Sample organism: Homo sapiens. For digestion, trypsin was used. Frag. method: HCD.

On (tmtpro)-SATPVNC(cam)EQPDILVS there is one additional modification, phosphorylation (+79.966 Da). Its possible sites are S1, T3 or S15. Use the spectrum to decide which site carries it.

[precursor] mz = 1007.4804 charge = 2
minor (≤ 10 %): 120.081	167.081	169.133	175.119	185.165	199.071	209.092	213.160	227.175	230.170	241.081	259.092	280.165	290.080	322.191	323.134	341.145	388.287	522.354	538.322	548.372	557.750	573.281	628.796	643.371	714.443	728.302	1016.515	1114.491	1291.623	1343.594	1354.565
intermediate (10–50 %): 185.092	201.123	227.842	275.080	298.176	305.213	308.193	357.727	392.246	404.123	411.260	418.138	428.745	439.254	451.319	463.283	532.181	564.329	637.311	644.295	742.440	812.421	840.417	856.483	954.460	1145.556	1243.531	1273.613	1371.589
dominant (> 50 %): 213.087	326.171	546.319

Evidence: b1 at 392.246 and b2 at 463.283. Fits T3. Does not fit S1. Localization to T3 is in line with b5 at 840.417, b6 at 954.460 and b9 at 1371.589; localization to S15 is not. The modification is placed on T3, which gives (tmtpro)-SAT(ph)PVNC(cam)EQPDILVS.

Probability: 0.99
Peak assignments: whole tag (305.213); int. PDI (326.171); int. QPD (341.145); b1 (392.246); int. NC(cam)E (404.123); int. C(cam)EQ (418.138); int. PDIL (439.254); b2 (463.283); int. NC(cam)EQ (532.181); int. PDILV (538.322); y6 (643.371); b3 (644.295); int. PVNC(cam)EQ (728.302); b5-98 (742.440); a5 (812.421); b5 (840.417); b6-98 (856.483); b6 (954.460); b7-98 (1016.515); b7 (1114.491); b8-98 (1145.556); b8 (1243.531); y11 (1273.613); a9 (1343.594); b9-17 (1354.565); b9 (1371.589)